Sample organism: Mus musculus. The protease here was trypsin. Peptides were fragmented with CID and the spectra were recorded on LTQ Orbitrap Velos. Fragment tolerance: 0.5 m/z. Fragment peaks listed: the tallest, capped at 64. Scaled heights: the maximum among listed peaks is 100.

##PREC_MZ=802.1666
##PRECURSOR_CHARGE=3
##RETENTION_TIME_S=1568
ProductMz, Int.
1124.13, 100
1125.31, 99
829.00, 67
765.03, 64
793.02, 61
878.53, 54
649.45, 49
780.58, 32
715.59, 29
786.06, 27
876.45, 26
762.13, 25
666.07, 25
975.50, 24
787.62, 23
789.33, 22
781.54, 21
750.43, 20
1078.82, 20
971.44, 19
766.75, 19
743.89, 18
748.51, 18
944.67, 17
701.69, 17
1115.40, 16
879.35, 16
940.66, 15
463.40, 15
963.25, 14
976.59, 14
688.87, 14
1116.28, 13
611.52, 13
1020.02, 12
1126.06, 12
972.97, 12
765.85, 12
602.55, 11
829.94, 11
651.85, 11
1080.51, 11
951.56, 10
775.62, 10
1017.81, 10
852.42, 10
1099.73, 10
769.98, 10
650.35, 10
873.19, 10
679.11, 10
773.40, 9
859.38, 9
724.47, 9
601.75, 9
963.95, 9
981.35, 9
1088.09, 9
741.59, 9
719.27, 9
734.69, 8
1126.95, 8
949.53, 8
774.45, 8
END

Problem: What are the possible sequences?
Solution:
#1 (tmt)-K(tmt)K(tmt)EEQVVQVWSK(tmt)	99%

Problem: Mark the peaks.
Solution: 463.40 is y2, 601.75 is y8²⁺ or b4²⁺, 649.45 is y3, 650.35 is y3 iso1, 715.59 is b6²⁺, 748.51 is y4, 765.03 is b7²⁺, 829.00 is b8²⁺, 876.45 is y5, 878.53 is b9²⁺, 944.67 is b2, 975.50 is y6, 976.59 is y6 iso1

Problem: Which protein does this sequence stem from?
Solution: Protein PRRC2C (Prrc2c, Q3TLH4), residues 1673 to 1684.

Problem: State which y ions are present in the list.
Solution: y2, y3, y4, y5 and y6.

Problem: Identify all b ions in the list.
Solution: b2, b6, b7, b8 and b9.